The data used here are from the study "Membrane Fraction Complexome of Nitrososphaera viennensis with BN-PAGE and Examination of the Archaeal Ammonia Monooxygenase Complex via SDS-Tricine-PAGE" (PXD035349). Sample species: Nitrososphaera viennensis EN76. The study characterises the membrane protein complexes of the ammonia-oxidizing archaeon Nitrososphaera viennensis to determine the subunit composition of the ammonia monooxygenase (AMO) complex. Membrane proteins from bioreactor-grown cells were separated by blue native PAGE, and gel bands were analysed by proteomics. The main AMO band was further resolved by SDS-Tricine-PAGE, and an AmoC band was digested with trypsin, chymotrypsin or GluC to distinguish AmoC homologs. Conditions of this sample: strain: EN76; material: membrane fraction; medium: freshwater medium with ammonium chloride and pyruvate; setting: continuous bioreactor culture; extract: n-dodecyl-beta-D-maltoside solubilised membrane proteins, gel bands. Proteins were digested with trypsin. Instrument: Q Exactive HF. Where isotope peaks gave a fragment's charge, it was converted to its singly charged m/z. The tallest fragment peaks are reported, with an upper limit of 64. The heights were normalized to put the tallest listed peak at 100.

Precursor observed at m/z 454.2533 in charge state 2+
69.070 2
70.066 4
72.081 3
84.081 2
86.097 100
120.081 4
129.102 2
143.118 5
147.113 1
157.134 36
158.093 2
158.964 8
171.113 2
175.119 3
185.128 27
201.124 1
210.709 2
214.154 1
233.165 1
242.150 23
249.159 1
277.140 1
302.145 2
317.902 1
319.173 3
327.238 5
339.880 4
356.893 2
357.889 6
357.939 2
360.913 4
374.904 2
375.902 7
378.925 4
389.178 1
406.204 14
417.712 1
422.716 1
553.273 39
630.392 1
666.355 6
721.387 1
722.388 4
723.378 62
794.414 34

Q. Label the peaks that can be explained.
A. 175.12 y1 +R | 319.17 y3 +SG | 406.20 y4 +S | 553.27 y5 +F | 277.14 y5 2+ | 666.36 y6 +L | 723.38 y7 +G | 794.41 y8 +A | 185.13 b2 +IA | 242.15 b3 +G | 158.09 y1-NH3 | 302.15 y3-NH3 | 389.18 y4-NH3 | 157.13 a2 | 214.15 a3 | 143.12 internal-GL-CO | 171.11 internal-GL | 86.10 imm L/I | 120.08 imm F

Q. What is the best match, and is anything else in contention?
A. IAGLFSSGR
Probability correct: 0.99
Lower-ranked matches: nothing close

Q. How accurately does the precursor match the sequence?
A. Calculation gives m/z 454.2534, hence an error of -0.3 ppm.

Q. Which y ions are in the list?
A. y1, y3, y4, y5, y6, y7 and y8.

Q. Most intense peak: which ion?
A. The ion at m/z 86.097 is imm L/I, corresponding to the immonium ion of leucine or isoleucine.